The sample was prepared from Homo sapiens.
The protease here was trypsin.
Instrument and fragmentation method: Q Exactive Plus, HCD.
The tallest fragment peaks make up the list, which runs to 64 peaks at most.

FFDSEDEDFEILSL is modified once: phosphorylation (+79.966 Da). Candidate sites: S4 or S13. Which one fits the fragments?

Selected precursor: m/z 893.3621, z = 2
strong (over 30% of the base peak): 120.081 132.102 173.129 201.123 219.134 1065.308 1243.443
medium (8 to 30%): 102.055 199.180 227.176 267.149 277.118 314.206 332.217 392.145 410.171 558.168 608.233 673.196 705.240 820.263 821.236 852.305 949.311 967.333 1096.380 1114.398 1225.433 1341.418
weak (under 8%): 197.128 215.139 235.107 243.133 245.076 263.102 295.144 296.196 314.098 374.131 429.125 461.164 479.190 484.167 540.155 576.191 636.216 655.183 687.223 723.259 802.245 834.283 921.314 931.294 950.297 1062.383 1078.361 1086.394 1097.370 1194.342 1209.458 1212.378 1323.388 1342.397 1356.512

S4 is the modified position, so the peptide reads FFDS[Phospho]EDEDFEILSL. For y2 at 219.134, b8 at 1065.308 and b10 at 1341.418, S4 gives a match and placement on S13 gives none.

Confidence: 0.99
Assignments: 102.055 (imm. E), 120.081 (imm. F), 132.102 (y1), 199.180 (int(IL-CO)), 201.123 (y2-H2O), 215.139 (int(EI-CO)), 219.134 (y2), 227.176 (int(IL)), 235.107 (int(FD-CO)), 243.133 (int(EI)), 245.076 (int(ED)), 263.102 (int(FD)), 267.149 (a2), 277.118 (int(FE)), 295.144 (b2), 314.206 (y3-H2O), 332.217 (y3), 374.131 (int(EDF-H2O)), 392.145 (int(EDF)), 410.171 (b3), 479.190 (b4-H3PO4), 608.233 (b5-H3PO4), 723.259 (b6-H3PO4), 821.236 (b6), 852.305 (b7-H3PO4), 967.333 (b8-H3PO4), 1065.308 (b8), 1114.398 (b9-H3PO4), 1212.378 (b9), 1243.443 (b10-H3PO4), 1341.418 (b10)